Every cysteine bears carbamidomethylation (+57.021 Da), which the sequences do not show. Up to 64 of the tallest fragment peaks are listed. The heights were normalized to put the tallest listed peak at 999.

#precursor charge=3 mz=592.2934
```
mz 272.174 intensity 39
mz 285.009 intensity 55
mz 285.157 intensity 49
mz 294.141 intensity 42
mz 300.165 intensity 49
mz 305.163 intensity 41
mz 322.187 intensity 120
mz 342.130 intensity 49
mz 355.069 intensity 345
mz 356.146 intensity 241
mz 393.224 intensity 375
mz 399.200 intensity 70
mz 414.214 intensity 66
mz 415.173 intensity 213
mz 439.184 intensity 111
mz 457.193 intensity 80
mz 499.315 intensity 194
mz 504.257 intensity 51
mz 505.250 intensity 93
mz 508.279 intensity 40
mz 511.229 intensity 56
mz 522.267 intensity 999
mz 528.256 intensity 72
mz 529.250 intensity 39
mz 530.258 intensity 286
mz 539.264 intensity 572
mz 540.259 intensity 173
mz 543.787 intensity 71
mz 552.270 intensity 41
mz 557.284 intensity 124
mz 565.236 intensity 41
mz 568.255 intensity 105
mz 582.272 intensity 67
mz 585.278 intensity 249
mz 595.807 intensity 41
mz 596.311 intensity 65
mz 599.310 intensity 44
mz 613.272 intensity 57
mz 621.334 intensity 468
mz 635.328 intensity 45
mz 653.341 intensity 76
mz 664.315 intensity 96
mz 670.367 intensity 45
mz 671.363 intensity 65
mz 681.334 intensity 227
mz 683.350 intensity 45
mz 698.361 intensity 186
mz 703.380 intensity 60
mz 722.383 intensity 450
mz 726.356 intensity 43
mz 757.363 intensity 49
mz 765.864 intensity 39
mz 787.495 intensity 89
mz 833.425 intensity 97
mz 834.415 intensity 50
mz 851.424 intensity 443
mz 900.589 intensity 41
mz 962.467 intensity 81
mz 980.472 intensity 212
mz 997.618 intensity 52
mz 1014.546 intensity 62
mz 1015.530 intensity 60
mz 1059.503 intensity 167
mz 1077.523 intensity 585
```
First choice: AVNNWLPEETVEAFR, 0.90
Mods: none; Calculated monoisotopic mass: 1773.8686 Da; Mass error: -5.8 ppm; Matched intensity: 72%; Bond coverage: 11 of 14; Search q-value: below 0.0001; Protein's organism: Myxococcus xanthus; Observed mass: 1773.858 Da
Fragment matches: 285.16: b3 | 305.16: y2-NH3 | 322.19: y2 | 356.15: int(PEE) | 393.22: y3 | 399.20: b4 | 414.21: int(NWL) | 415.17: int(NNW) | 457.19: int(PEET) | 504.26: y4-H2O | 522.27: y4 | 528.26: int(NNWL) | 530.26: y9-H2O^2+ | 539.26: y9^2+ | 557.28: a5 | 568.26: b5-NH3 | 585.28: b5 | 595.81: y10^2+ | 621.33: y5 | 670.37: a6 | 681.33: b6-NH3 | 698.36: b6 | 722.38: y6 | 851.42: y7 | 962.47: y8-H2O | 980.47: y8 | 1059.50: y9-H2O | 1077.52: y9

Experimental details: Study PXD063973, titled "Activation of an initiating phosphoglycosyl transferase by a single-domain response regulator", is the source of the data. The sample material stems from Myxococcus xanthus DK 1622. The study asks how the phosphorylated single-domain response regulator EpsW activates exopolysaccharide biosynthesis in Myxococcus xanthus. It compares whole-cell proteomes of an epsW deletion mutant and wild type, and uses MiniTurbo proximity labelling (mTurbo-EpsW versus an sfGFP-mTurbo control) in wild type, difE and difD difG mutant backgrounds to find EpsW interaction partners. Sample details: strain: DK1622 background; material: cells. Proteolytic enzyme: trypsin. Spectra were acquired by HCD fragmentation; the instrument was Orbitrap Exploris 480.